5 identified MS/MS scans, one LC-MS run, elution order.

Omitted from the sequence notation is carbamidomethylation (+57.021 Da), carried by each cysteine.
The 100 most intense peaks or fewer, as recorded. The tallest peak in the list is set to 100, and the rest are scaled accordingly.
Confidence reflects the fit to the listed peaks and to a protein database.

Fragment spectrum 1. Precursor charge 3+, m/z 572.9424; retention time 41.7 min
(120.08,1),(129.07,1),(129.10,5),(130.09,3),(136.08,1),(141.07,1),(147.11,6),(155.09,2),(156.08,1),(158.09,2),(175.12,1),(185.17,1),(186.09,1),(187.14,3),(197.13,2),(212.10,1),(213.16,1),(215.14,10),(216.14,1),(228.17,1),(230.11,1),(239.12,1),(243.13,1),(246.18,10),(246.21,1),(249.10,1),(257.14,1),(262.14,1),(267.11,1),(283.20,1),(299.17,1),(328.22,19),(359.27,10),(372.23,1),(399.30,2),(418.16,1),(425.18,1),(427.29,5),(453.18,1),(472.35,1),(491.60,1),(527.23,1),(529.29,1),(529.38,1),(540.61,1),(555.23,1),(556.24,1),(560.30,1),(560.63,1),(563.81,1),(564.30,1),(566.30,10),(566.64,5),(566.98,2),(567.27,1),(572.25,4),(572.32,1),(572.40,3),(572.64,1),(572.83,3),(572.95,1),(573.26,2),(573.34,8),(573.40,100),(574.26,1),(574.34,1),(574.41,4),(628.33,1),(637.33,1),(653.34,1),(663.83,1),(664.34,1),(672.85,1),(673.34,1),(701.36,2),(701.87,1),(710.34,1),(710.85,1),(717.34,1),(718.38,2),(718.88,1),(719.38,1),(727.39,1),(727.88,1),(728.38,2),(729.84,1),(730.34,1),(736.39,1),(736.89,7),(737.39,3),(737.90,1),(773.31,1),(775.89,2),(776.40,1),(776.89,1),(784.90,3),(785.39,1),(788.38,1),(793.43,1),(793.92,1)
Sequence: NAIHTYTQAGSHM[Oxidation]AAK
Match confidence: 90%
Modifications: oxidation on M13
Bonds covered: 5 of 15
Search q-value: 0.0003
Source protein: Catalase (Cat, P24270)
Peak labels: y1-H2O = 129.10, y1-NH3 = 130.09, imm Y = 136.08, y1 = 147.11, a2 = 158.09, b2 = 186.09, b3 = 299.17, y4-CH4SO = 372.23, parent-NH3+++ = 567.27, y7-CH4SO = 653.34, y7 = 717.34, y8 = 788.38

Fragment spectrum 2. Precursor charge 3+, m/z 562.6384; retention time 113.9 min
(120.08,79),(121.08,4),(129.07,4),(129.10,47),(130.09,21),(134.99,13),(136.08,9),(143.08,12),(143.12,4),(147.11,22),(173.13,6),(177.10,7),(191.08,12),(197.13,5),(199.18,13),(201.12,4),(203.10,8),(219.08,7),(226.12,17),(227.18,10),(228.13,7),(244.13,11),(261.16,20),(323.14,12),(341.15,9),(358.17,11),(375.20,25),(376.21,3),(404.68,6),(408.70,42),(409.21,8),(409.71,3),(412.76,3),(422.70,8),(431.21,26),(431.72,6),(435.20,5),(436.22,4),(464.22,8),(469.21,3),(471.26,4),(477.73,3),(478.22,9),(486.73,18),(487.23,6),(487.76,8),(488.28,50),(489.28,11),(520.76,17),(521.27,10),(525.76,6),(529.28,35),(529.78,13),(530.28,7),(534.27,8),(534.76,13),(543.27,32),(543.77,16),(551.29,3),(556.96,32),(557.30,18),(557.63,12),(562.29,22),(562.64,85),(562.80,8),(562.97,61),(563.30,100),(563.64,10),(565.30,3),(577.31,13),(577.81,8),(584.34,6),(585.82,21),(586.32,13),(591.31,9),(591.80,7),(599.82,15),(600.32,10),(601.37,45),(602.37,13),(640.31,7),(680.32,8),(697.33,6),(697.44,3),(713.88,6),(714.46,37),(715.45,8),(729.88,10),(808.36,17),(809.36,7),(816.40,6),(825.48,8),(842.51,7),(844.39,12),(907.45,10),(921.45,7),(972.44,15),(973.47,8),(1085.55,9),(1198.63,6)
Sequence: [Gln->pyro-Glu]-QDKREGFQLLLNNK
Match confidence: 99%
Modifications: cyclisation to pyroglutamate on the N-terminus
Bonds covered: 9 of 13
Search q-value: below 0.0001
Source protein: Regulator of microtubule dynamics protein 3 (Rmdn3, Q3UJU9)
Peak labels: imm F = 120.08, imm F 13C = 121.08, y1-H2O = 129.10, y1-NH3 = 130.09, y1 = 147.11, LL-CO internal = 199.18, LL internal = 227.18, LN internal = 228.13, y2-NH3 = 244.13, y2 = 261.16, y3-NH3 = 358.17, y3 = 375.20, y3 13C = 376.21, b7++ = 422.70, y4-NH3 = 471.26, b8-H2O++ = 477.73, b8-NH3++ = 478.22, b8++ = 486.73, b8++ 13C = 487.23, y4 = 488.28, y4 13C = 489.28, DKRE internal = 529.28, DKRE internal 13C = 530.28, b9-H2O++ = 534.27, b9-NH3++ = 534.76, b9++ = 543.27, b9++ 13C = 543.77, parent-NH3+++ = 556.96, parent-NH3+++ 13C = 557.30, parent-NH3+++ 13C2 = 557.63, parent+++ = 562.64, parent+++ 13C = 562.97, parent+++ 13C2 = 563.30, parent+++ 13C3 = 563.64, y5-NH3 = 584.34, b10-NH3++ = 591.31, b10++ = 599.82, b10++ 13C = 600.32, y5 = 601.37, y5 13C = 602.37, b5 = 640.31, b6 = 697.33, y6 = 714.46, y6 13C = 715.45, a7 = 816.40, y7-NH3 = 825.48, y7 = 842.51, b7 = 844.39, b8 = 972.44, b9 = 1085.55, b10 = 1198.63

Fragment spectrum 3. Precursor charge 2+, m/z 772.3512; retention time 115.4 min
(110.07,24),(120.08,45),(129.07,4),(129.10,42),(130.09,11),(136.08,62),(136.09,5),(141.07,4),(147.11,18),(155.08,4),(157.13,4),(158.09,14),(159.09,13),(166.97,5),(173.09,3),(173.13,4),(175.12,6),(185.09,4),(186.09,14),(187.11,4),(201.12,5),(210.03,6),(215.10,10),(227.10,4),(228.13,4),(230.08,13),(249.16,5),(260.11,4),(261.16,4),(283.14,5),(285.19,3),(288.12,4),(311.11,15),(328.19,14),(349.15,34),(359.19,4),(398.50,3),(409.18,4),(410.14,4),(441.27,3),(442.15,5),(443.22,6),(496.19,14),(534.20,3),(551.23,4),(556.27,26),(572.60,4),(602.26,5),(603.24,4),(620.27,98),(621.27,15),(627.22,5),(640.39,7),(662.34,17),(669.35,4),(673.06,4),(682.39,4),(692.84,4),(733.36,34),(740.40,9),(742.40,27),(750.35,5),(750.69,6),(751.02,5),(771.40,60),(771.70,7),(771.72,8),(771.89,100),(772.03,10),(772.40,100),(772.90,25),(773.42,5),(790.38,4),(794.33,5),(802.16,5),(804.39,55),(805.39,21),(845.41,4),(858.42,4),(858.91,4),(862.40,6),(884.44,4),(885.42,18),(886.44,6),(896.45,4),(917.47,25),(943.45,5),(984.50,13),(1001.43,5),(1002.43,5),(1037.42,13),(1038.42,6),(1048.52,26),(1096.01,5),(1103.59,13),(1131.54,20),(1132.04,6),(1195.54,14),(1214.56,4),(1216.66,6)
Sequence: NAYM[Oxidation]MIALPNM[Oxidation]DK
Match confidence: 99%
Modifications: oxidation on M4 and oxidation on M11
Bonds covered: 9 of 12
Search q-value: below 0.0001
Source protein: Kynurenine 3-monooxygenase (Kmo, Q91WN4)
Peak labels: y1-H2O = 129.10, y1-NH3 = 130.09, imm Y = 136.08, y1 = 147.11, a2 = 158.09, b2 = 186.09, YM[Oxidation] internal = 311.11, b3 = 349.15, y3 = 409.18, YM[Oxidation]M internal = 442.15, b4 = 496.19, y5-CH4SO = 556.27, y5-H2O = 602.26, y5-NH3 = 603.24, y5 = 620.27, y5 13C = 621.27, b5 = 627.22, y6 = 733.36, b7-NH3 = 794.33, y7 = 804.39, y7 13C = 805.39, y8 = 917.47, y9 = 1048.52, y10 = 1195.54

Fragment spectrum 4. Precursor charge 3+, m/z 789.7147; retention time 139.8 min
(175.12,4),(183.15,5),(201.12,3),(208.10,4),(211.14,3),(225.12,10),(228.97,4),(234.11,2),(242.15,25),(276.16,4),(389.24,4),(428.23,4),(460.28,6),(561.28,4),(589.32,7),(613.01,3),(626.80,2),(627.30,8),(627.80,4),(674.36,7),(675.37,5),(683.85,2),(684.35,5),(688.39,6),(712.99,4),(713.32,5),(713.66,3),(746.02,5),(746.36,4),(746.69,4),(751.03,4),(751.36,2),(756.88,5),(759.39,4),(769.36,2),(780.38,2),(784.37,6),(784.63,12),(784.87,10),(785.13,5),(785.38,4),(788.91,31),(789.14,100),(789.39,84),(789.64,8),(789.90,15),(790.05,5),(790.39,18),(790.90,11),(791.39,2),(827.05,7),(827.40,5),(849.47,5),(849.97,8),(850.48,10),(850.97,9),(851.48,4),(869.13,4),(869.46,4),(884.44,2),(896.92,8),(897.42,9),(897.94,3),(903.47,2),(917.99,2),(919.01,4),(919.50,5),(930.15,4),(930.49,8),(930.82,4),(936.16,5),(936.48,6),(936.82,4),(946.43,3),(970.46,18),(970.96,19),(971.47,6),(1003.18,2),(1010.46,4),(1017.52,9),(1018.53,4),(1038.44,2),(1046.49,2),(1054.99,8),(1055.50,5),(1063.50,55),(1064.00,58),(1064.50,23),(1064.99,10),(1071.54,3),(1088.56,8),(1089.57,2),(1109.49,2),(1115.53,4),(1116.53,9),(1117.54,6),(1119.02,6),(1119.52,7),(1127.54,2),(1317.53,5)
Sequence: LQWFCDRCIASNQVEALEK
Match confidence: 99%
Modifications: only the fixed ones
Bonds covered: 12 of 18
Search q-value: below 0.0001
Source protein: Leucine-rich PPR motif-containing protein, mitochondrial (Lrpprc, Q6PB66)
Peak labels: b2-NH3 = 225.12, b2 = 242.15, y2 = 276.16, y3 = 389.24, b3 = 428.23, y4 = 460.28, y5 = 589.32, y6 = 688.39, y13++ = 759.39, y15++ = 896.92, y15++ 13C = 897.42, y8 = 930.49, y16++ = 970.46, y16++ 13C = 970.96, y16++ 13C2 = 971.47, y9 = 1017.52, y9 13C = 1018.53, b17++ = 1046.49, y17-NH3++ = 1054.99, y17-NH3++ 13C = 1055.50, y17++ = 1063.50, y17++ 13C = 1064.00, y17++ 13C2 = 1064.50, y17++ 13C3 = 1064.99, y10-NH3 = 1071.54, y10 = 1088.56, y10 13C = 1089.57, y18-NH3++ = 1119.02, y18-NH3++ 13C = 1119.52

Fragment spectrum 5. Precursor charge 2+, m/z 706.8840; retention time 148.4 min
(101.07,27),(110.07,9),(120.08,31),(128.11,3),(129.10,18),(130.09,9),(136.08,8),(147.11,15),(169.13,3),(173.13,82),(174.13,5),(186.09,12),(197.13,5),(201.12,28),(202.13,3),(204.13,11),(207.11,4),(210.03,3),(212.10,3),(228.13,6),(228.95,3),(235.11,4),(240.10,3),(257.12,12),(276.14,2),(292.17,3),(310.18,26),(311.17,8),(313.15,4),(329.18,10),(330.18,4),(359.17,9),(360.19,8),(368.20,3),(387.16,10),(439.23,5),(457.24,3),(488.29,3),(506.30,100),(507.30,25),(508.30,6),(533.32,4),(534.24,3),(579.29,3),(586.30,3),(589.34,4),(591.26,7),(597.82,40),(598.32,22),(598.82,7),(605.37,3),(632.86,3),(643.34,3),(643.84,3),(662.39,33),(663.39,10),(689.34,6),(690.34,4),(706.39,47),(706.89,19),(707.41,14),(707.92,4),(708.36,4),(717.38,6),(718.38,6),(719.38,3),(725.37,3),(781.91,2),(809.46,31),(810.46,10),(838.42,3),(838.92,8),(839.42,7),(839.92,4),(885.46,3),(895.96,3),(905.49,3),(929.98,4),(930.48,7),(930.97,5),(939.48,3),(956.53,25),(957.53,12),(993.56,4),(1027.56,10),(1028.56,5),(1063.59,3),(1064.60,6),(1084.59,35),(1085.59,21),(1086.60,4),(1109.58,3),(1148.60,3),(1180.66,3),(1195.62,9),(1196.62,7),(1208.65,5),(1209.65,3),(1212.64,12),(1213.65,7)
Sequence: TVQGAFFGVPVYK
Match confidence: 99%
Modifications: none
Bonds covered: 10 of 12
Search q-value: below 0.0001
Source protein: Pregnancy zone protein (Pzp, Q61838)
Peak labels: imm Q = 101.07, imm F = 120.08, y1-H2O = 129.10, y1-NH3 = 130.09, imm Y = 136.08, y1 = 147.11, VP-CO internal = 169.13, a2 = 173.13, a2 13C = 174.13, QG internal = 186.09, VP internal = 197.13, b2 = 201.12, b2 13C = 202.13, VQ internal = 228.13, QGA internal = 257.12, GAF internal = 276.14, y2-H2O = 292.17, y2 = 310.18, b3-H2O = 311.17, b3 = 329.18, b3 13C = 330.18, PVY internal = 360.19, b4-H2O = 368.20, b5-H2O = 439.23, b5 = 457.24, y4-H2O = 488.29, y4 = 506.30, y4 13C = 507.30, b6-H2O = 586.30, y5 = 605.37, y6 = 662.39, y6 13C = 663.39, y7 = 809.46, y7 13C = 810.46, y8 = 956.53, y8 13C = 957.53, y9 = 1027.56, y9 13C = 1028.56, y10 = 1084.59, y10 13C = 1085.59, y10 13C2 = 1086.60, y11-NH3 = 1195.62, y11-NH3 13C = 1196.62, y11 = 1212.64, y11 13C = 1213.65

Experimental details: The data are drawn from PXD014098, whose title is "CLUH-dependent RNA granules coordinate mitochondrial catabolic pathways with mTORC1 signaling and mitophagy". Material from Mus musculus was analysed. The study asks how the mRNA-binding protein CLUH organises mitochondrial metabolism in liver cells in response to nutrients. Label-free proteomics compared primary hepatocytes from liver-specific Cluh knockout mice and wild-type littermates, under basal glucose-rich medium and after 2 h of HBSS starvation. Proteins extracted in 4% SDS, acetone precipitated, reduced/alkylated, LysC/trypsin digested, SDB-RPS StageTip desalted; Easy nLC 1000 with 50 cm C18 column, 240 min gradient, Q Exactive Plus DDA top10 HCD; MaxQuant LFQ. For digestion, trypsin was used. How were the ions fragmented? By HCD.